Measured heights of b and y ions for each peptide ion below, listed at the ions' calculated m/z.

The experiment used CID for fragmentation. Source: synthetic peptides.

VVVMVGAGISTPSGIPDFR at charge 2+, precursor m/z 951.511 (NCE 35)
322.187 [3200] y(2)
429.253 [500] b(4)
528.321 [500] b(5)
534.267 [9999] y(4)
585.343 [300] b(6)
647.351 [400] y(5)
656.380 [1000] b(7)
704.373 [700] y(6)
713.401 [1400] b(8)
737.388 [300] y(15) 2+
791.405 [300] y(7)
802.909 [300] y(16) 2+
826.486 [6298] b(9)
852.443 [500] y(17) 2+
888.457 [8998] y(8)
901.977 [100] y(18) 2+
913.518 [2400] b(10)
989.505 [4199] y(9)
1014.565 [1000] b(11)
1076.537 [6899] y(10)
1189.621 [1100] y(11)
1198.650 [400] b(13)
1246.643 [2099] y(12)
1255.672 [400] b(14)
1317.680 [600] y(13)
1368.755 [7499] b(15)
1374.701 [1800] y(14)
1473.770 [300] y(15)
1580.835 [200] b(17)
1727.904 [100] b(18)

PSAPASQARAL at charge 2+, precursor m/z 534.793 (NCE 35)
185.092 [319] b(2)
203.139 [213] y(2)
256.129 [1595] b(3)
353.182 [1064] b(4)
359.240 [425] y(3)
407.233 [2658] y(8) 2+
424.219 [425] b(5)
430.277 [1170] y(4)
433.728 [2127] b(9) 2+
442.751 [3298] y(9) 2+
469.246 [532] b(10) 2+
486.267 [106] y(10) 2+
511.251 [213] b(6)
558.336 [851] y(5)
639.310 [425] b(7)
645.368 [1170] y(6)
716.405 [425] y(7)
813.458 [9999] y(8)
884.495 [1701] y(9)
971.527 [638] y(10)

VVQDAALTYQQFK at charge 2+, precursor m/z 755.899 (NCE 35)
294.181 [900] y(2)
327.203 [400] b(3)
422.240 [1600] y(3)
442.230 [600] b(4)
499.769 [100] y(8) 2+
513.267 [1200] b(5)
550.298 [3200] y(4)
584.304 [3100] b(6)
656.830 [5000] y(11) 2+
697.388 [4699] b(7)
706.364 [300] y(12) 2+
713.362 [6801] y(5)
798.436 [3100] b(8)
814.409 [9999] y(6)
927.493 [6899] y(7)
961.499 [1400] b(9)
998.531 [4899] y(8)
1069.568 [1100] y(9)
1089.557 [1700] b(10)
1184.595 [1700] y(10)
1217.616 [1300] b(11)
1312.653 [600] y(11)
1364.684 [1800] b(12)

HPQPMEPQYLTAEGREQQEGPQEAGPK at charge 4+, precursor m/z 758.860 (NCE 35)
235.119 [200] b(2)
301.187 [300] y(3)
315.166 [100] y(6) 2+
363.693 [1000] y(7) 2+
372.224 [400] y(4)
392.203 [700] y(8) 2+
456.725 [200] y(9) 2+
473.216 [600] b(8) 2+
501.267 [300] y(5)
520.754 [300] y(10) 2+
554.748 [4199] b(9) 2+
570.940 [200] y(16) 3+
584.783 [300] y(11) 2+
591.271 [300] b(5)
604.622 [700] y(17) 3+
611.290 [4099] b(10) 2+
629.325 [200] y(6)
642.317 [400] y(18) 3+
661.814 [2900] b(11) 2+
664.979 [200] b(17) 3+
696.671 [300] y(19) 3+
697.332 [1899] b(12) 2+
707.665 [1999] b(18) 3+
720.313 [3000] b(6)
726.378 [2099] y(7)
727.355 [1700] y(13) 2+
739.357 [300] y(20) 3+
750.680 [7699] b(19) 3+
769.687 [100] b(20) 3+
771.708 [1500] y(21) 3+
783.400 [3000] y(8)
790.364 [300] b(14) 2+
820.387 [5898] y(15) 2+
855.906 [5497] y(16) 2+
858.403 [300] y(23) 3+
868.415 [700] b(15) 2+
887.738 [400] b(23) 3+
890.754 [200] y(24) 3+
906.430 [9999] y(17) 2+
911.417 [200] b(24) 3+
912.442 [1700] y(9)
930.424 [200] b(25) 3+
932.936 [500] b(16) 2+
933.440 [1000] y(25) 3+
945.425 [1600] b(8)
962.972 [2700] y(18) 2+
996.965 [1700] b(17) 2+
1040.501 [300] y(10)
1044.503 [1400] y(19) 2+
1060.995 [700] b(18) 2+
1108.488 [900] b(9)
1125.516 [800] b(19) 2+
1154.027 [1100] b(20) 2+
1221.572 [400] b(10)

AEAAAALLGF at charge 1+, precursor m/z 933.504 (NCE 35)
414.198 [100] b(5)
485.235 [500] b(6)
520.313 [200] y(5)
591.350 [200] y(6)
598.320 [4399] b(7)
662.387 [200] y(7)
711.404 [9999] b(8)
733.424 [200] y(8)
768.425 [5600] b(9)

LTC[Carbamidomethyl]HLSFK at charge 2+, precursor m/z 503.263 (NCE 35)
147.113 [100] y(1)
215.139 [700] b(2)
294.181 [300] y(2)
356.676 [500] b(6) 2+
375.170 [100] b(3)
381.213 [1500] y(3)
396.197 [3100] y(6) 2+
446.721 [2900] y(7) 2+
494.297 [9999] y(4)
512.229 [200] b(4)
625.313 [1000] b(5)
631.356 [1600] y(5)
712.345 [500] b(6)
791.387 [4299] y(6)
859.413 [700] b(7)
892.435 [700] y(7)

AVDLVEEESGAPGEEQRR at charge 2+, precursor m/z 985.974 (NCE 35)
286.140 [100] b(3)
399.224 [400] b(4)
459.279 [600] y(3)
498.292 [100] b(5)
500.252 [200] y(9) 2+
543.768 [1000] y(10) 2+
588.321 [500] y(4)
608.289 [900] y(11) 2+
627.335 [200] b(6)
672.811 [1400] y(12) 2+
737.332 [200] y(13) 2+
756.377 [400] b(7)
786.866 [400] y(14) 2+
843.408 [9999] y(15) 2+
871.438 [800] y(7)
885.420 [200] b(8)
900.922 [600] y(16) 2+
942.475 [300] y(8)
950.456 [200] y(17) 2+
999.497 [200] y(9)
1029.474 [100] b(10)
1086.529 [1000] y(10)
1100.511 [400] b(11)
1215.571 [300] y(11)
1344.614 [100] y(12)
1796.830 [400] b(17)

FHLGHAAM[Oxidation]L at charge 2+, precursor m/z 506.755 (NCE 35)
279.137 [800] y(2)
285.135 [3401] b(2)
332.172 [200] b(6) 2+
350.174 [400] y(3)
367.690 [1100] b(7) 2+
398.219 [1300] b(3)
421.212 [400] y(4)
433.221 [1999] y(8) 2+
441.208 [9999] b(8) 2+
455.240 [100] b(4)
558.270 [200] y(5)
592.299 [600] b(5)
615.292 [1200] y(6)
663.336 [600] b(6)
728.376 [3501] y(7)
734.373 [1400] b(7)
881.409 [200] b(8)

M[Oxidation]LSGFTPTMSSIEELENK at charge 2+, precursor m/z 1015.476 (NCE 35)
348.159 [200] b(3)
390.198 [600] y(3)
405.180 [200] b(4)
503.282 [600] y(4)
524.761 [500] y(9) 2+
552.249 [600] b(5)
590.282 [400] y(10) 2+
632.325 [600] y(5)
640.806 [300] y(11) 2+
653.296 [1300] b(6)
689.332 [800] y(12) 2+
739.856 [400] y(13) 2+
750.349 [400] b(7)
761.368 [800] y(6)
813.390 [400] y(14) 2+
841.901 [1000] y(15) 2+
851.397 [1000] b(8)
874.452 [800] y(7)
941.959 [1400] y(17) 2+
961.484 [9799] y(8)
982.437 [5000] b(9)
1048.516 [1999] y(9)
1069.469 [200] b(10)
1156.501 [400] b(11)
1179.556 [600] y(10)
1269.585 [600] b(12)
1280.604 [800] y(11)
1377.657 [9999] y(12)
1398.628 [200] b(13)
1478.704 [4099] y(13)
1527.671 [500] b(14)
1625.773 [400] y(14)
1640.755 [800] b(15)
1682.794 [1400] y(15)
1769.797 [1200] b(16)
1882.910 [100] y(17)
1883.840 [200] b(17)

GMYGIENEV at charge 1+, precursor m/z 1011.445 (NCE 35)
352.133 [130] b(3)
409.154 [390] b(4)
490.214 [649] y(4)
522.238 [1169] b(5)
603.298 [260] y(5)
651.281 [2077] b(6)
660.320 [779] y(6)
765.324 [1169] b(7)
823.383 [4416] y(7)
894.366 [9999] b(8)

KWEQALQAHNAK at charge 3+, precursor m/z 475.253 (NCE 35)
147.113 [109] y(1)
218.150 [326] y(2)
235.130 [543] y(4) 2+
270.648 [870] y(5) 2+
286.645 [435] b(4) 2+
315.182 [435] b(2)
322.164 [978] b(5) 2+
332.193 [1305] y(3)
334.677 [761] y(6) 2+
378.706 [1087] b(6) 2+
391.219 [1305] y(7) 2+
426.738 [761] y(8) 2+
442.735 [435] b(7) 2+
444.224 [652] b(3)
469.252 [3152] y(4)
490.767 [652] y(9) 2+
540.289 [7607] y(5)
546.783 [1957] b(9) 2+
555.289 [2500] y(10) 2+
572.283 [1087] b(4)
603.804 [543] b(10) 2+
639.323 [3152] b(11) 2+
643.320 [6523] b(5)
648.328 [9999] y(11) 2+
668.347 [6957] y(6)
756.404 [2174] b(6)
781.432 [761] y(7)
852.469 [435] y(8)
884.462 [435] b(7)
955.500 [217] b(8)
980.527 [217] y(9)

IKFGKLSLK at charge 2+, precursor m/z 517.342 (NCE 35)
242.186 [1500] b(2)
347.229 [200] y(3)
389.255 [800] b(3)
396.753 [400] y(7) 2+
446.276 [100] b(4)
460.313 [400] y(4)
460.800 [3798] y(8) 2+
574.371 [200] b(5)
588.408 [200] y(5)
645.429 [1700] y(6)
687.455 [200] b(6)
774.487 [1100] b(7)
792.498 [9999] y(7)
887.571 [600] b(8)
920.593 [200] y(8)

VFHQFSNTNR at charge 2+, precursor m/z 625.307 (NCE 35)
384.203 [1400] b(3)
390.210 [200] y(3)
502.239 [9999] y(8) 2+
504.252 [500] y(4)
512.262 [1200] b(4)
575.773 [1300] y(9) 2+
591.284 [1600] y(5)
659.330 [700] b(5)
738.353 [3401] y(6)
746.362 [200] b(6)
860.405 [100] b(7)
866.411 [3501] y(7)
1003.470 [700] y(8)
1075.496 [100] b(9)